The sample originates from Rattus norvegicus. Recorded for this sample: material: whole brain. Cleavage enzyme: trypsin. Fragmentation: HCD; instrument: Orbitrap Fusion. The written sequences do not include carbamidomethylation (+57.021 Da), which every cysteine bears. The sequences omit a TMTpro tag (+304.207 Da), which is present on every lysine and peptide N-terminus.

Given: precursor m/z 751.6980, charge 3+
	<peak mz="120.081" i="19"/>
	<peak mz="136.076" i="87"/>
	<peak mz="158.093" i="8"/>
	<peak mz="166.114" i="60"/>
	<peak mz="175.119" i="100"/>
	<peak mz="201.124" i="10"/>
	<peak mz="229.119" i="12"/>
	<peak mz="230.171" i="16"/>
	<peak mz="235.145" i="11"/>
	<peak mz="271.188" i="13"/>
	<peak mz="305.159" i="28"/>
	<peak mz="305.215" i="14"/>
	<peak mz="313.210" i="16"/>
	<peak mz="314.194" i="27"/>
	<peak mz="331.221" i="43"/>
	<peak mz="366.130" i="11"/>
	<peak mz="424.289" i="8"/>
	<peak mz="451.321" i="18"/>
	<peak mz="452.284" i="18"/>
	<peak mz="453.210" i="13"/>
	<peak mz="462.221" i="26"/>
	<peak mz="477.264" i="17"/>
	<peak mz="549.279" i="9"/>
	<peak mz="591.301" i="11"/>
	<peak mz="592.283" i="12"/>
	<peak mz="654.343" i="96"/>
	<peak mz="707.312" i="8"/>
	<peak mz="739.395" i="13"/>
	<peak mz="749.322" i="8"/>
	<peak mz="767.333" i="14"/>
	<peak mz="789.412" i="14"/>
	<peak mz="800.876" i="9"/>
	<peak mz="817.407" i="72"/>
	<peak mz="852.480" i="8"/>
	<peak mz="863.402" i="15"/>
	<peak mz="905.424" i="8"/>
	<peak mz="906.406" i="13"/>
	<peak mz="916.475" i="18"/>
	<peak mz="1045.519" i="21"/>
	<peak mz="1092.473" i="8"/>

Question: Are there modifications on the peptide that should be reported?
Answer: No reportable modification.

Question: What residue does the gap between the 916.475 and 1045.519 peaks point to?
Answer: The spacing of 129.044 matches glutamate (E), whose residue mass is 129.043.

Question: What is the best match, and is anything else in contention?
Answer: FSDYVEVADAQDYDRR
Certainty: 0.99

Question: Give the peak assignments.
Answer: y1 175.119, b3 654.343, imm. Y 136.076, b4 817.407, y2++ 166.114, y2 331.221, y4++ 305.159, y2-NH3 314.194, y7++ 462.221, b6 1045.519, imm. F 120.081, b5 916.475, b1 452.284, y2-H2O 313.210, cleaved tag 305.215, a4 789.412, y7-NH3 906.406, internal VE 229.119, y4-NH3 592.283, internal SDY 366.130, y4-H2O 591.301, internal VE-CO 201.124, a1 424.289, y9-NH3 1092.473, y5-NH3 707.312, y7-H2O 905.424, y1-NH3 158.093

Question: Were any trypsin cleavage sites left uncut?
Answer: Cleavage was missed after R15, for a total of 1.

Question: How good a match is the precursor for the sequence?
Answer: The mass error is +2.3 ppm, as the calculated m/z is 751.6963.

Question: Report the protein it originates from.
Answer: Phosphatase and actin regulator 1 (Phactr1, P62024), residues 522 to 537.